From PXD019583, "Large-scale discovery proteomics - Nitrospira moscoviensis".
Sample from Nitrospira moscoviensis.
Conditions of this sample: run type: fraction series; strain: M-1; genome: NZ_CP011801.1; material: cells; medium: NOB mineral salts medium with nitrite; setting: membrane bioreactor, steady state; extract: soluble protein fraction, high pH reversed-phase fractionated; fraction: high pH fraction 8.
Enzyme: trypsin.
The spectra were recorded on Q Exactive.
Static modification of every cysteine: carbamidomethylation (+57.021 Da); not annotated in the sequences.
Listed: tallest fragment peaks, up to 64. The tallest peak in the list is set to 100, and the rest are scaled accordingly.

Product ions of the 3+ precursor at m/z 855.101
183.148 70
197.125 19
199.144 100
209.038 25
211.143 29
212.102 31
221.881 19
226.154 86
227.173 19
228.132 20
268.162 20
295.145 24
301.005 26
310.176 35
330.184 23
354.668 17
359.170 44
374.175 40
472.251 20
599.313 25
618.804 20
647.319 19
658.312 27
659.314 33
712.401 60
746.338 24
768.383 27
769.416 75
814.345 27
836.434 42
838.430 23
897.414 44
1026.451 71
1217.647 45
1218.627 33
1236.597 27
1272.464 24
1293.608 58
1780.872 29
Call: VVMTQPKPEFLGPIEETEDLYK - fairly confident
Modifications: none | Matched intensity: 42% | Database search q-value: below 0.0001 | Protein's organism: Nitrospira moscoviensis
Marked peaks:
310.176,y2 +YK
768.383,y6
897.414,y7 +E
1026.451,y8 +E
1236.597,y10 +PI
618.804,y10^2
1293.608,y11 +G
647.319,y11^2
199.144,b2 +VV
330.184,b3 +M
769.416,b14^2
599.313,int PKPEF
712.401,int PKPEFL